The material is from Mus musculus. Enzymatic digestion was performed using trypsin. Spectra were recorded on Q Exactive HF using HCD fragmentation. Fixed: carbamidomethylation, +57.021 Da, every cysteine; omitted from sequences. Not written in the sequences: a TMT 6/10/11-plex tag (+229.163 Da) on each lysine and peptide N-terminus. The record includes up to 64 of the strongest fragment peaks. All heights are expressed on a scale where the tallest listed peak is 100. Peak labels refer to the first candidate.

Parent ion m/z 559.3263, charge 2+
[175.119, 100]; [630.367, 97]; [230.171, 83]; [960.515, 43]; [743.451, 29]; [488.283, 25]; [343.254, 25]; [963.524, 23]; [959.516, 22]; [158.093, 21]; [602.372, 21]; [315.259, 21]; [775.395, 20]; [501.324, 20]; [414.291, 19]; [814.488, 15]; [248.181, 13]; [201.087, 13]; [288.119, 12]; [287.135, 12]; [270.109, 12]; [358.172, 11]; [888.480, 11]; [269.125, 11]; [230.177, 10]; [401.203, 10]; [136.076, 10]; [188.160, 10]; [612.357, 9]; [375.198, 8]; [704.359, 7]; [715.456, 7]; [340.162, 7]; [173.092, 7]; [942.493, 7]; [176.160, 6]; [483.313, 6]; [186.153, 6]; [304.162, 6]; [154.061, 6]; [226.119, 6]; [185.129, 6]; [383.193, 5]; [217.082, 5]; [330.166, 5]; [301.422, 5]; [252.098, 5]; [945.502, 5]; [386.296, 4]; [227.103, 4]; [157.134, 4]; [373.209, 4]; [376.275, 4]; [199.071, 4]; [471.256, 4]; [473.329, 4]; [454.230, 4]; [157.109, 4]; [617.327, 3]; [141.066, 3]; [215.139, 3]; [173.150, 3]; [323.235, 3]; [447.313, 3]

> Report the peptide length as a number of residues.
Number of residues: 8.

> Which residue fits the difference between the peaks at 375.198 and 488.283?
The spacing comes out at 113.085. That corresponds to leucine or isoleucine (L/I), residue mass 113.084.

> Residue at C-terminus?
R, arginine.

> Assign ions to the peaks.
y1 +R 175.119; y2 +E 304.162; y3 +A 375.198; y4 +I 488.283; y5 +E 617.327; y6 +S 704.359; y7 +A 775.395; b1 +L 343.254; b2 +A 414.291; b3 +S 501.324; b4 +E 630.367; b5 +I 743.451; b6 +A 814.488; y1-18 157.109; y1-17 158.093; y2-17 287.135; y3-17 358.172; y4-17 471.256; b3-18 483.313; b4-18 612.357; a1 315.259; a2 386.296; a3 473.329; a4 602.372; a5 715.456; internal IA-28 157.134; internal AE-28 173.092; internal IA 185.129; internal SE-18 199.071; internal AE 201.087; internal SE 217.082; internal ASE-18 270.109; internal ASE 288.119; internal SEI 330.166; internal ASEI 401.203; cleaved tag 230.171

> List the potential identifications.
LASEIAER
Assignment confidence: secure, 99%
Runners-up: -